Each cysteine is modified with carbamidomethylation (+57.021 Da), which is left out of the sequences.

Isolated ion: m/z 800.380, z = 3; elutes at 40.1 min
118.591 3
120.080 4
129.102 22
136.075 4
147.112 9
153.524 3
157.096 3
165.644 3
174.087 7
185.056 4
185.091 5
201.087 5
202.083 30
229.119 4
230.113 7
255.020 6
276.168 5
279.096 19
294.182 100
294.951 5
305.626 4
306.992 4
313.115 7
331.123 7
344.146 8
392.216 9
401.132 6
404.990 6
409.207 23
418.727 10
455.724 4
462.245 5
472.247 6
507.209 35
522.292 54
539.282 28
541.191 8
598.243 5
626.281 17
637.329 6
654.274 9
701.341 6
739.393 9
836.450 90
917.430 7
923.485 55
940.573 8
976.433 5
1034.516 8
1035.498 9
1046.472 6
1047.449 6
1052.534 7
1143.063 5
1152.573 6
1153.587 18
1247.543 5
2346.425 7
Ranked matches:
1. NSESESNKVAAETQ(deam)SPSLFGSTK	possible
2. NSESESN(deam)KVAAETQSPSLFGSTK	unlikely
Source protein: Nuclear pore complex protein Nup50 (NUP50, Q9UKX7); Residues: 207-229; Protein's organism: Homo sapiens
Explained peaks (top candidate): y8 836.450 | y9 923.485 | b2 202.083 | y5 539.282 | y1-H2O 129.102 | y11 1153.587 | y8^2 418.727 | y1 147.112 | y4 392.216 | y10-NH3 1035.498 | y7 739.393 | y10-H2O 1034.516 | b3 331.123 | y10 1052.534 | a2 174.087 | b3-H2O 313.115 | b10 1046.472 | b4-NH3 401.132 | y22^2 1143.063 | internal-AE 201.087 | y9^2 462.245 | internal-SP 185.091 | b2-NH3 185.056 | imm. F 120.080 | internal-SP-CO 157.096

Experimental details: Species of origin: Homo sapiens. Proteins were subjected to digestion with trypsin. Peptide fragmentation: HCD.